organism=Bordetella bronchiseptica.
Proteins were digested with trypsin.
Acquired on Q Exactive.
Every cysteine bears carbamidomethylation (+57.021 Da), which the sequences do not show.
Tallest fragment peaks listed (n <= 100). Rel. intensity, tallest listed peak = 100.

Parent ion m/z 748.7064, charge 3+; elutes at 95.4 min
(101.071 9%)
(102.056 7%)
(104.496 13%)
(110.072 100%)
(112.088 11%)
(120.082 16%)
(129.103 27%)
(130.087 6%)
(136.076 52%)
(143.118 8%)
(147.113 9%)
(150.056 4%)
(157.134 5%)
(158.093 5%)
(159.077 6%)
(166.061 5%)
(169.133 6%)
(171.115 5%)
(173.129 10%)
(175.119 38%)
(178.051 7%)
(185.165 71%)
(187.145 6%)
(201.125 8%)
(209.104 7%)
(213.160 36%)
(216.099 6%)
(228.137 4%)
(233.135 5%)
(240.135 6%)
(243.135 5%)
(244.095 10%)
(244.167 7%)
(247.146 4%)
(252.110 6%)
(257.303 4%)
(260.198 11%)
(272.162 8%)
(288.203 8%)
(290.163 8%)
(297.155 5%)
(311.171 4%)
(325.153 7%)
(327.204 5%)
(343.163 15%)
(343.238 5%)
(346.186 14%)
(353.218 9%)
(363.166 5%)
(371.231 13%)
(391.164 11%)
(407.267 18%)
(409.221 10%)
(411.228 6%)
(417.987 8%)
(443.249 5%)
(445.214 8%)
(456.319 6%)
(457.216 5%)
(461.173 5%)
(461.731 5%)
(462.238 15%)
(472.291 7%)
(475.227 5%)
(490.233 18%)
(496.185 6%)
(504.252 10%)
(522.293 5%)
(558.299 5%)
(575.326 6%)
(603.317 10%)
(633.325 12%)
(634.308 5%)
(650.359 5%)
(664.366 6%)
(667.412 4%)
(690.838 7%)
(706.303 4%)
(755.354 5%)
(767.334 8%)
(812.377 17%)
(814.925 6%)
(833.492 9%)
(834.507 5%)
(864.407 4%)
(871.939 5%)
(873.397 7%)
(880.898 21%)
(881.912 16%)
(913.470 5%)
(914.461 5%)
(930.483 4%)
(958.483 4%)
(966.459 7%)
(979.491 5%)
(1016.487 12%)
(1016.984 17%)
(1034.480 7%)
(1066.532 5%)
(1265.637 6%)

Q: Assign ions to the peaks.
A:
- 101.071: Imm-Q
- 102.056: Imm-E
- 110.072: Imm-H
- 112.088: Imm-R-NH3
- 136.076: Imm-Y
- 143.118: GI-CO internal
- 158.093: y1-NH3
- 159.077: TG internal
- 171.115: GI internal
- 173.129: VT-CO internal
- 175.119: y1
- 185.165: a2
- 201.125: VT internal
- 213.160: b2
- 216.099: NE-CO internal
- 243.135: IE internal
- 244.095: NE internal
- 252.110: HN internal
- 272.162: TGI internal
- 343.238: a4
- 346.186: y3
- 353.218: b4-H2O
- 371.231: b4
- 409.221: TGIH internal
- 457.216: y4-H2O
- 461.731: y7++
- 475.227: y4
- 496.185: HNED internal
- 633.325: y10++
- 690.838: y11++
- 755.354: y12++
- 812.377: y13++
- 880.898: y14++
- 979.491: b9
- 1016.487: y17++
- 1016.984: y17++ isotope
- 1034.480: y8-NH3
- 1265.637: y10

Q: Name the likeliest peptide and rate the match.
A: LVTGIHNEDTIEQYRENGR
Match confidence: 0.99
Next best: nothing close

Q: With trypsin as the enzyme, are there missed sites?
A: After R15; 1 in total.

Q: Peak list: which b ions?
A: b2, b4 and b9.

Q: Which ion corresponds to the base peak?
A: The peak at m/z 110.072 is Imm-H: the immonium ion of histidine.